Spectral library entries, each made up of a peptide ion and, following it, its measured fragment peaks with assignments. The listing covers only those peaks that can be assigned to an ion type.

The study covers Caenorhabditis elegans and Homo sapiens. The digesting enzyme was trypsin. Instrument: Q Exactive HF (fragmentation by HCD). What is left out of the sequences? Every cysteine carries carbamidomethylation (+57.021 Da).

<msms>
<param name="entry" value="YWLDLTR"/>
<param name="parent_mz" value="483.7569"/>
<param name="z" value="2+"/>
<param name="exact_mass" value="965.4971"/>
<productMz>74.061 86.097 136.076 159.092 175.119 197.129 201.123 215.139 229.117 259.139 276.166 322.154 350.149 372.226 389.250 393.712 504.277 617.362 803.439</productMz>
<I>8 100 91 19 22 11 6 8 4 8 5 32 12 3 32 4 20 58 13</I>
<annotation>"imm. T" "imm. L/I" "imm. Y" "imm. W" "y1+" "int(LT-H2O)" "int(LD-CO)" "int(LT)" "int(LD)" "y2-NH3+" "y2+" "a2+" "b2+" "y3-NH3+" "y3+" "y6-NH3++" "y4+" "y5+" "y6+"</annotation>
</msms>
Confidence in the match: high, 99%

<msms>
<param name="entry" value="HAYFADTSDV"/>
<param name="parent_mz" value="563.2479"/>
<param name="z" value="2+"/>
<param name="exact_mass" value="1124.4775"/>
<productMz>88.040 110.072 118.087 120.081 136.076 209.104 233.113 354.156 372.166 519.236 590.275 705.298</productMz>
<I>20 100 41 57 69 46 28 24 24 17 18 19</I>
<annotation>"imm. D" "imm. H" "y1+" "imm. F" "imm. Y" "b2+" "y2+" "b3-H2O+" "b3+" "b4+" "b5+" "b6+"</annotation>
</msms>
Confidence in the match: high, 99%

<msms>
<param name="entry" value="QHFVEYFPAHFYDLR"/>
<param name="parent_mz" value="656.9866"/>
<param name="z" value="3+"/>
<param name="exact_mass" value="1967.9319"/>
<productMz>136.076 169.097 175.119 201.123 219.150 229.118 247.144 248.114 249.098 257.140 265.119 266.125 271.176 285.134 288.203 293.113 376.187 392.180 395.181 396.166 413.192 425.714 495.234 509.758 563.223 566.296 583.293 623.294 624.281 713.363 731.314 786.355 787.341 850.424 921.458 933.426 1018.511 1101.516 1165.580 1328.642</productMz>
<I>25 5 19 7 12 12 10 21 56 5 6 10 6 11 100 6 11 5 7 23 5 17 7 18 9 11 5 9 14 23 8 8 8 17 13 6 44 5 7 5</I>
<annotation>"imm. Y" "int(PA)" "y1+" "int(VE-CO)" "int(FV-CO)" "int(VE)" "int(FV)" "b2-H2O+" "b2-NH3+" "int(HF-CO)" "int(EY-CO)" "b2+" "y2-NH3+" "int(HF)" "y2+" "int(EY)" "int(FVE)" "int(VEY)" "b3-H2O+" "b3-NH3+" "b3+" "y6++" "b4-NH3+" "y8++" "int(HFYD)" "y4+" "y9++" "b5-H2O+" "b5-NH3+" "y5+" "int(PAHFYD)" "b6-H2O+" "b6-NH3+" "y6+" "y7+" "b7-H2O+" "y8+" "b9-H2O+" "y9+" "y10+"</annotation>
</msms>
Confidence in the match: high, 99%

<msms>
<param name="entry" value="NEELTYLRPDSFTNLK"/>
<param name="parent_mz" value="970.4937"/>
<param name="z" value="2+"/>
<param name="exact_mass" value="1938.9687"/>
<productMz>136.076 147.113 216.098 244.093 260.197 373.135 374.243 709.393 784.423 921.480 961.487 1019.523 1077.576 1190.658 1231.611 1353.719 1437.724 1454.769 1465.681 1566.752 1680.793 1765.885 1793.852</productMz>
<I>44 83 45 100 46 75 27 23 23 21 20 29 21 19 40 21 36 36 20 24 37 19 22</I>
<annotation>"imm. Y" "y1+" "a2+" "b2+" "y2+" "b3+" "y3+" "y6+" "y13++" "y8+" "p-H2O++" "b8+" "y9+" "y10+" "b10+" "y11+" "y12-NH3+" "y12+" "b12+" "b13+" "b14+" "a15+" "b15+"</annotation>
</msms>
Confidence in the match: high, 99%